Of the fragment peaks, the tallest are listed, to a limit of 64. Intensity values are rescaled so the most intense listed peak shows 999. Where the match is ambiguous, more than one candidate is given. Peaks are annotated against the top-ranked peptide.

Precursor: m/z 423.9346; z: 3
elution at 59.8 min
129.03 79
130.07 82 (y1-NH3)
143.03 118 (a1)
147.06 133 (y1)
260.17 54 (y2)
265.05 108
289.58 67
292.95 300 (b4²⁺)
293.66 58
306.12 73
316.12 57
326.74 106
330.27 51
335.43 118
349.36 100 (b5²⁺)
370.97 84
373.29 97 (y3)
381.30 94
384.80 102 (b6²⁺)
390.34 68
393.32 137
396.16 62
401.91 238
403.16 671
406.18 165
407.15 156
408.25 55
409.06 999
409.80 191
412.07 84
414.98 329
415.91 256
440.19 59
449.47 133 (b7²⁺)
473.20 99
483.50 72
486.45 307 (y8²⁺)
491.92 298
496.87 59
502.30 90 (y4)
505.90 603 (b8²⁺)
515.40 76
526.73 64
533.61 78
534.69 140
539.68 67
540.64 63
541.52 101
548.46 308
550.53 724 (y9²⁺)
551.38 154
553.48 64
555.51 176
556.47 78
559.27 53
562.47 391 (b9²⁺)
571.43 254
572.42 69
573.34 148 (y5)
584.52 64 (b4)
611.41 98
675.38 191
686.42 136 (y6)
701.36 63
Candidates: {"(+57.02)-LKREIAEILK": "85%"}
Modified residues: carbamidomethylation on the N-terminus; Calculated monoisotopic mass: 1268.7816 Da; Precursor error: +0.3 ppm; Bond coverage: 8 of 9; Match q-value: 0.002; Organism: Bacillus subtilis; Order not fixed by the main ion series: R3-E4

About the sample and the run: The sample was sourced from Bacillus subtilis subsp. subtilis str. 168. Recorded for this sample: strain: 168 trp+; material: cells; extract: Lys-C digest; method: LTQ Orbitrap Elite, CID. Dissociation method: CID. Expect fragment mass errors of up to 0.5 m/z.